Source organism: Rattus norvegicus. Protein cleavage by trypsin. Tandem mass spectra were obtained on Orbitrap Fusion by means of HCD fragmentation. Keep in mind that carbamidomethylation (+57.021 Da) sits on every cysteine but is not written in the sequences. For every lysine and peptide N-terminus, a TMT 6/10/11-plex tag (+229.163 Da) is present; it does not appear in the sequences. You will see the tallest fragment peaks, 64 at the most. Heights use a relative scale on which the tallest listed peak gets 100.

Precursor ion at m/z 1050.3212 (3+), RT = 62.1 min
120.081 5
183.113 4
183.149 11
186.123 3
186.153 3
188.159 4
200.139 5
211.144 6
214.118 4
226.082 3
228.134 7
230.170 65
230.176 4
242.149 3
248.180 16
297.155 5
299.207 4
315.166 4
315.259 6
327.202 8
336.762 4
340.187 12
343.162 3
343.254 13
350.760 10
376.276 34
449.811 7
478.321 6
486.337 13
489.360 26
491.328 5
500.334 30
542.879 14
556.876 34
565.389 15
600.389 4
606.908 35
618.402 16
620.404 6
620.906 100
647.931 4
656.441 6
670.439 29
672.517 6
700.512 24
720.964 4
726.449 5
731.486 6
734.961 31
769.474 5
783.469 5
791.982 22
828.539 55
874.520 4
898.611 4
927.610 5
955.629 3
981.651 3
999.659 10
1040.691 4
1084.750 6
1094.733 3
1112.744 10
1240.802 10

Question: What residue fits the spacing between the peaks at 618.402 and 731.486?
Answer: Gap of 113.084 observed, consistent with residue mass 113.084 for leucine or isoleucine (L/I).

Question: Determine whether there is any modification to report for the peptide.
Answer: None.

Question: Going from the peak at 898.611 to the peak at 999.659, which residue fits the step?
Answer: The spacing comes out at 101.048. That corresponds to threonine (T), residue mass 101.048.

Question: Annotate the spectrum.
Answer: 376.276 y1, 489.360 y2, 618.402 y3, 731.486 y4, 828.539 y5, 927.610 y6, 1040.691 y7, 343.254 b1, 700.512 b2, 350.760 b2 2+, 898.611 b4, 449.811 b4 2+, 999.659 b5, 500.334 b5 2+, 1112.744 b6, 556.876 b6 2+, 1240.802 b7, 620.906 b7 2+, 670.439 b8 2+, 734.961 b9 2+, 791.982 b10 2+, 600.389 y3-H2O, 981.651 b5-H2O, 491.328 b5-H2O 2+, 1094.733 b6-H2O, 726.449 b9-NH3 2+, 783.469 b10-NH3 2+, 315.259 a1, 672.517 a2, 1084.750 a6, 183.149 internal-PL-CO, 200.139 internal-QV-CO, 211.144 internal-PL, 214.118 internal-GGV, 228.134 internal-QV, 242.149 internal-LQ, 297.155 internal-NIS-H2O, 315.166 internal-NIS, 327.202 internal-IGGV, 340.187 internal-PLE, 343.162 internal-VEN, 230.170 intact tag

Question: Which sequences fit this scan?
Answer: IKPTTLQVENISIGGVLVPLELK
How sure: 99%
Runners-up: none close

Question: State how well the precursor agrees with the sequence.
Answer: That is an error of -1.2 ppm, since the calculated m/z is 1050.3224.

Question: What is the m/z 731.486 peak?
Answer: The identity of the m/z 731.486 peak is y4: the last 4 residues (LELK), charge 1+.